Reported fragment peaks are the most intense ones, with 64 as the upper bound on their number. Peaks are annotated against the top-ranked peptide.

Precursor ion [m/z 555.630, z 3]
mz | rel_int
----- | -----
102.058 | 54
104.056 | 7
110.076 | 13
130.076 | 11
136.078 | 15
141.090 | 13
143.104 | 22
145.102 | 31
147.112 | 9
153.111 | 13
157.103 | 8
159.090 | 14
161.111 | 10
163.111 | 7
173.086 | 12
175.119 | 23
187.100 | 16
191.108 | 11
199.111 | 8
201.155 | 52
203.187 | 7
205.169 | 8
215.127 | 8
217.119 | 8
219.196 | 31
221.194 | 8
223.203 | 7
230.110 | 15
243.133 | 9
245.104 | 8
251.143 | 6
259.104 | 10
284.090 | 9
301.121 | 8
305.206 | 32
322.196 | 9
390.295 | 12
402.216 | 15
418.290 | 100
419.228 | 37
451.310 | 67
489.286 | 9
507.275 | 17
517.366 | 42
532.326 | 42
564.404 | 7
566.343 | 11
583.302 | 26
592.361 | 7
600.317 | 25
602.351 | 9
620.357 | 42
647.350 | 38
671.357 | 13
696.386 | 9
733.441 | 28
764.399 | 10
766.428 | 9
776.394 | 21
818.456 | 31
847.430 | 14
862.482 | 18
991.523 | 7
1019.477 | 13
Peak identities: 175.119 = y1 +R; 532.326 = y4 +LPF; 647.350 = y5 +D; 776.394 = y6 +E; 847.430 = y7 +A; 1019.477 = y9 +GD; 517.366 = b2 +[iTRAQ8plex]-IV; 818.456 = b5 +EGD; 402.216 = y3-NH3
Interpretation: [iTRAQ8plex]-IVEGDAEDLPFR
Posterior probability: 0.99
Mods: an iTRAQ 8-plex tag on the N-terminus | Formula: C67[13C]7H117N18[15N]O24 | Calculated mass: 1663.8724 Da | Backbone bonds with an ion: 7 of 11 | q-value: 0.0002 | Protein match: Putative 2-methyl-6-phytyl-1,4-hydroquinone methyltransferase (Lalb_Chr06g0162751, A0A6A5NEN0) | Residues the ladder does not order: I1-V2, G4-D5, L9-F11
Looks chimeric with: [iTRAQ8plex]-DSLLEEAC[Methylthio]K[iTRAQ8plex]/3 at m/z 554.63, with 507.275 = b2; 600.317 = y2; 620.357 = b3; 733.441 = b4; 862.482 = b5; 991.523 = b6

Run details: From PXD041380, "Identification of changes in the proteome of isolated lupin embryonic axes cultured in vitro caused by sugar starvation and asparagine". Species listed for the study: Lupinus albus and Lupinus mutabilis. The sample: material: embryonic axes; time: 96 h in vitro culture; medium: Heller medium. The proteins were cleaved with trypsin. Instrument | Q Exactive.